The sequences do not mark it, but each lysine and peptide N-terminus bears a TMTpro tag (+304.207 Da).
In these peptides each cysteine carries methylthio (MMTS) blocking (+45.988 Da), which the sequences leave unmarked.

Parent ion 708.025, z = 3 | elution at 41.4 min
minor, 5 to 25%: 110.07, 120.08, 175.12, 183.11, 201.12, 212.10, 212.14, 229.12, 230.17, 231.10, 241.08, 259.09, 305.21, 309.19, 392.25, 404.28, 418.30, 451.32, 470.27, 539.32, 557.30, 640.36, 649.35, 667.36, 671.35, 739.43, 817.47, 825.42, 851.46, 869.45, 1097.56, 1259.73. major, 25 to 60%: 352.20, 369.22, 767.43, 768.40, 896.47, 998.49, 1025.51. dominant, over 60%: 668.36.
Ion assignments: b3 = 668.36, b4 = 767.43, y7 = 768.40, y3 = 369.22, b5 = 896.47, b6 = 1025.51, y3-17 = 352.20, y9 = 998.49, y8 = 869.45, tag ion = 305.21, y1 = 175.12, b2 = 539.32, EE internal = 259.09, EV internal = 229.12, b1 = 392.25, y6 = 671.35, EV-28 internal = 201.12, a3 = 640.36, PN internal = 212.10, y5 = 557.30, EE-18 internal = 241.08, a4 = 739.43, y10 = 1097.56, y4 = 470.27, imm F = 120.08, ET internal = 231.10
Match: SFEVEEVETPNSTPPR, probability 99%
Calculated mass: 2121.0551 Da | Bonds covered: 14 of 15 | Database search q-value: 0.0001 | From protein: Septin-9 (SEPTIN9, Q9UHD8) | Organism: Homo sapiens | Precursor neutral mass: 2121.053 Da | Stretches of unproven order: none

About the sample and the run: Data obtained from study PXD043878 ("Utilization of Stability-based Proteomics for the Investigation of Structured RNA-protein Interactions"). The sample under study is from Homo sapiens. Conditions of this sample: strain: LNCaP; material: nuclear lysate. Enzyme used for proteolysis: trypsin. Peptides were fragmented with HCD and the spectra were recorded on Orbitrap Exploris 480.